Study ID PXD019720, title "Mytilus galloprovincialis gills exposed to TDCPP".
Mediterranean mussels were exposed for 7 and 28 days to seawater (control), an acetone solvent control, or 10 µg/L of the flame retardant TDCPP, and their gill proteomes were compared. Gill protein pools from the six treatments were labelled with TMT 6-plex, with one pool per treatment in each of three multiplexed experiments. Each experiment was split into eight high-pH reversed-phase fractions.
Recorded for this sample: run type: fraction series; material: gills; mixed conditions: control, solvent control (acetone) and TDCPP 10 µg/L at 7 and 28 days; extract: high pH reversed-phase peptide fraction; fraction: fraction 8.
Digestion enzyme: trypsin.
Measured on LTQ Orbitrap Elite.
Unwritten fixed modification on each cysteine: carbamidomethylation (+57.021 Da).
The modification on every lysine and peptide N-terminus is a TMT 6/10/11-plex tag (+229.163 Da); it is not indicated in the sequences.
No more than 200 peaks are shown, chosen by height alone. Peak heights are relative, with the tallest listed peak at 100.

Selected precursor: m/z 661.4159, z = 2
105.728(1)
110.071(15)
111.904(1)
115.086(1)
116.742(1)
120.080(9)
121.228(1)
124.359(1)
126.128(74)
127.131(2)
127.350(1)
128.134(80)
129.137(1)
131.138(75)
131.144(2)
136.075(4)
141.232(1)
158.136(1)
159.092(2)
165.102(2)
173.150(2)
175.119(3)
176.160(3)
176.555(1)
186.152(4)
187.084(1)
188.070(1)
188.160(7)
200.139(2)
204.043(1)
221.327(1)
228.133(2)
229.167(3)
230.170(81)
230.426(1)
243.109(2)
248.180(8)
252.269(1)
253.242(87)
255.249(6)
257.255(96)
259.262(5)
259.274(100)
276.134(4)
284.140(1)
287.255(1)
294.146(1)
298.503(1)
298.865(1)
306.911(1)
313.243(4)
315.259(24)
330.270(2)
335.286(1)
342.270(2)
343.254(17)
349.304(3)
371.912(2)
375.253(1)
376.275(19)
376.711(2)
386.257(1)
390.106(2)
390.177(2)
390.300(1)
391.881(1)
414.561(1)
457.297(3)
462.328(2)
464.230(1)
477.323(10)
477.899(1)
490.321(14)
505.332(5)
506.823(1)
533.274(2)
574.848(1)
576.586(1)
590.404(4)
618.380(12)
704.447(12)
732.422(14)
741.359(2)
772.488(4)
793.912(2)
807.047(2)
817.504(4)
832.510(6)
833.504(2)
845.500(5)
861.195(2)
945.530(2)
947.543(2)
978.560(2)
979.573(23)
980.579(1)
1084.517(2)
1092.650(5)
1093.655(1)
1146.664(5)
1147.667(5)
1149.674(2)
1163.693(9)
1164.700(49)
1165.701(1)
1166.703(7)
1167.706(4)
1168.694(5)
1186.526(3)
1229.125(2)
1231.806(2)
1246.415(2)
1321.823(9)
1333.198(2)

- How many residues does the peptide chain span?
  Its length is 7 residues.

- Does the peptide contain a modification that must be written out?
  The answer is no.

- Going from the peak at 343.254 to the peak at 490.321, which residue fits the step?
  The interval measures 147.067 and matches phenylalanine (F), residue mass 147.068.

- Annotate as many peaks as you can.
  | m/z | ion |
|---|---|
| 376.275 | y1 +K |
| 477.323 | y2 +T |
| 590.404 | y3 +L |
| 704.447 | y4 +N |
| 832.510 | y5 +Q |
| 979.573 | y6 +F |
| 343.254 | b1 +I |
| 490.321 | b2 +F |
| 618.380 | b3 +Q |
| 732.422 | b4 +N |
| 845.500 | b5 +L |
| 315.259 | a1 |
| 462.328 | a2 |
| 1321.823 | precursor |
| 390.177 | int(FQN) |
| 120.080 | F immonium |
| 230.170 | cleaved tag |
| 126.128 | tag reporter |
| 127.131 | tag reporter |
| 128.134 | tag reporter |
| 129.137 | tag reporter |
| 131.138 | tag reporter |
| 131.144 | tag reporter |
| 980.579 | y6 13C |

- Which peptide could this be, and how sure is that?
  IFQNLTK
Assignment confidence: high, 99%

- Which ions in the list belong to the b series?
  b1, b2, b3, b4 and b5.